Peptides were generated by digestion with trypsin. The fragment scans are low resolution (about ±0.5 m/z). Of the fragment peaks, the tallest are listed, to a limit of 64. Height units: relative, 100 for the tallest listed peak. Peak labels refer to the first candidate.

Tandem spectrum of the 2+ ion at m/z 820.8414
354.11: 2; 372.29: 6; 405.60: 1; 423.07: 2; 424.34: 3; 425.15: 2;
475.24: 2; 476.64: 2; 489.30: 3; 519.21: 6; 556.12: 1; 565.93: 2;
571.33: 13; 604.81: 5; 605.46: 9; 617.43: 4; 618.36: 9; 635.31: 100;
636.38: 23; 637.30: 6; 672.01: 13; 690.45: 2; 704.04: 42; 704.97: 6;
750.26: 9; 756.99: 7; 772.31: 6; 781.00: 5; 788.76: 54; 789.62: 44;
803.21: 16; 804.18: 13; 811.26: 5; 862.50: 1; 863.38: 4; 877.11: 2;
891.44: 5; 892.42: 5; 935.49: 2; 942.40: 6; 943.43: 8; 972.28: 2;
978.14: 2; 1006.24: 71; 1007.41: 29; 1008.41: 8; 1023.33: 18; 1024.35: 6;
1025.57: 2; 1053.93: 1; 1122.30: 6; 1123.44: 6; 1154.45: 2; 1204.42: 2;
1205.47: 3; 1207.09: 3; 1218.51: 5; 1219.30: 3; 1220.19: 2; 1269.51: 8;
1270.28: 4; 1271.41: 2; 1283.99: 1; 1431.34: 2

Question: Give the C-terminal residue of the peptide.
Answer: It is lysine (K).

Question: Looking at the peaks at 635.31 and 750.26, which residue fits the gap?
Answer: The gap is 114.95, which matches aspartate (D), residue mass 115.03.

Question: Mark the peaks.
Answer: 354.11: b(3)-H2O; 372.29: b(3); 423.07: y(3); 519.21: b(4); 618.36: b(5); 635.31: y(5); 636.38: y(5) isotope; 704.04: y(11)^2+; 750.26: y(6); 891.44: b(7); 1006.24: b(8); 1007.41: b(8) isotope; 1023.33: y(8); 1024.35: y(8) isotope; 1218.51: b(10); 1269.51: y(10)

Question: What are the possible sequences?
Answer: AYHM(+15.99)VC(+57.02)LDPDM(+15.99)EK (99%)